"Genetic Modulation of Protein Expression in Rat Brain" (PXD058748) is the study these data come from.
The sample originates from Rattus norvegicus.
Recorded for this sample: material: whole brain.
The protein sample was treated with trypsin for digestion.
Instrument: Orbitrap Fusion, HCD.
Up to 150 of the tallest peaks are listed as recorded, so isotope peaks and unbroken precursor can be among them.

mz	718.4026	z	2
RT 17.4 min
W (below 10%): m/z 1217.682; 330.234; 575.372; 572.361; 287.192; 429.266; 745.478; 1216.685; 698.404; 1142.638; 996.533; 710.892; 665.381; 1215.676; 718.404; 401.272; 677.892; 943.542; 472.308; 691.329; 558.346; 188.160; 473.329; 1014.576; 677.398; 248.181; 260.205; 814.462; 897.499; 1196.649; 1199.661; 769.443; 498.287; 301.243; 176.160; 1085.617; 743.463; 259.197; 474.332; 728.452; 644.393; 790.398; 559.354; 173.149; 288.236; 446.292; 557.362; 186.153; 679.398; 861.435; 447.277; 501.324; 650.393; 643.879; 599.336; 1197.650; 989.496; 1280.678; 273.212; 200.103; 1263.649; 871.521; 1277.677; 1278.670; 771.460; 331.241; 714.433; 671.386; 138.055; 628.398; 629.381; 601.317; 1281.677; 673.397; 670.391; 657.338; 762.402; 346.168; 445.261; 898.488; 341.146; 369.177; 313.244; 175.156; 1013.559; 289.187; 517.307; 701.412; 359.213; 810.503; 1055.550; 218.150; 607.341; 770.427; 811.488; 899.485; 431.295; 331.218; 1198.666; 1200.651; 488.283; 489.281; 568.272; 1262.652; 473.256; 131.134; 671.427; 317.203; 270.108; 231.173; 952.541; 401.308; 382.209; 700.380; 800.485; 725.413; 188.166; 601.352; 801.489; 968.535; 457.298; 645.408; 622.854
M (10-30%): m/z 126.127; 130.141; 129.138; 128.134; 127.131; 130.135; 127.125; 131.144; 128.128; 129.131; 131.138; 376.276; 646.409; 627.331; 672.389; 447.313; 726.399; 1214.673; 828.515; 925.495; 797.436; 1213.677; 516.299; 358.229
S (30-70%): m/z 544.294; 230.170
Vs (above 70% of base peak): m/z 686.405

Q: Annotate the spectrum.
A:
* 126.127 = reporter
* 127.125 = reporter
* 127.131 = reporter
* 128.128 = reporter
* 128.134 = reporter
* 129.131 = reporter
* 129.138 = reporter
* 130.135 = reporter
* 130.141 = reporter
* 131.134 = reporter
* 131.138 = reporter
* 131.144 = reporter
* 230.170 = cleaved tag
* 231.173 = cleaved tag iso1
* 259.197 = a1
* 287.192 = b1
* 330.234 = a2
* 331.241 = a2 iso1
* 358.229 = b2
* 376.276 = y1
* 401.272 = a3
* 429.266 = b3
* 447.313 = y2
* 516.299 = a4
* 517.307 = a4 iso1
* 544.294 = b4
* 557.362 = y3-H2O
* 558.346 = y3-NH3
* 559.354 = y3-NH3 iso1
* 575.372 = y3
* 627.331 = b5-CH4SO
* 628.398 = y4-H2O
* 629.381 = y4-NH3
* 646.409 = y4
* 686.405 = p-CH4SO 2+
* 691.329 = b5
* 718.404 = p 2+
* 726.399 = b6-CH4SO
* 728.452 = y5-NH3
* 745.478 = y5
* 762.402 = a6
* 790.398 = b6
* 797.436 = b7-CH4SO
* 828.515 = y6-CH4SO
* 861.435 = b7
* 925.495 = b8-CH4SO
* 943.542 = y7-CH4SO
* 989.496 = b8
* 996.533 = b9-CH4SO
* 1014.576 = y8-CH4SO
* 1085.617 = y9-CH4SO

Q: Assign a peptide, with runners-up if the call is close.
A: {"[TMT6plex]-GAADM[Oxidation]VAQAK[TMT6plex]": "high"}